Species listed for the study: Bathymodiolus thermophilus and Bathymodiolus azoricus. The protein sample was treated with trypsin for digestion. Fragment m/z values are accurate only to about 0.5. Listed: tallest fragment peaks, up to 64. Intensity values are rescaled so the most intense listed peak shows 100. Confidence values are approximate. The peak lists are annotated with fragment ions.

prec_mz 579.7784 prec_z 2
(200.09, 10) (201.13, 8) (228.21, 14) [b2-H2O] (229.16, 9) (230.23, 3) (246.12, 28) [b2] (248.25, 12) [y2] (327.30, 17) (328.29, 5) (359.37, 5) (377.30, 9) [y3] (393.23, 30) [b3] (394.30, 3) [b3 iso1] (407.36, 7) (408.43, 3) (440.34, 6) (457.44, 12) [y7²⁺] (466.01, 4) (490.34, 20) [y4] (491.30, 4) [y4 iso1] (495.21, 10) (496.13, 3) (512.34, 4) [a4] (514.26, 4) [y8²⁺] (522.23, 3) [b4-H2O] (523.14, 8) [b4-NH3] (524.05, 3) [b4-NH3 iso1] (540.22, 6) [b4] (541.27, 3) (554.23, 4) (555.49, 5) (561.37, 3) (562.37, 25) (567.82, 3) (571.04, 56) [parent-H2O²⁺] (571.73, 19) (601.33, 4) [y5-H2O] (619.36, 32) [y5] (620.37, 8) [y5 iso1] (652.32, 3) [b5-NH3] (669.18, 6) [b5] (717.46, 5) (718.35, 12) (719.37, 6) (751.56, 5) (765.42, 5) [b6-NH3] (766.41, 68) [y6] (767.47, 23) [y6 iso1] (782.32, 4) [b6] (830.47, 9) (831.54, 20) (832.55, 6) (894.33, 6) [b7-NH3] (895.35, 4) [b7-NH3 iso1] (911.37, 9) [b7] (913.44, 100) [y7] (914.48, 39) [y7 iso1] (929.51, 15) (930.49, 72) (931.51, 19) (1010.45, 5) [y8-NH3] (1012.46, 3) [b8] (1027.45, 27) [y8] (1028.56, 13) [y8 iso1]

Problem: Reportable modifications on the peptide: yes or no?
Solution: None.

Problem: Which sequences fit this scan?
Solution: MNFFELETK [0.99]

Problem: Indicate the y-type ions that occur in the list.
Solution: y2, y3, y4, y5, y6, y7 and y8.

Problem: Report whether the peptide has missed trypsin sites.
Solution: None were missed.

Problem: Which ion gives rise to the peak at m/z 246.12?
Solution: The ion b2 gives the peak at m/z 246.12; it corresponds to the first 2 residues (MN), charge 1+.

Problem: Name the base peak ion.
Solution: The m/z 913.44 peak is y7, meaning the last 7 residues (FFELETK), charge 1+.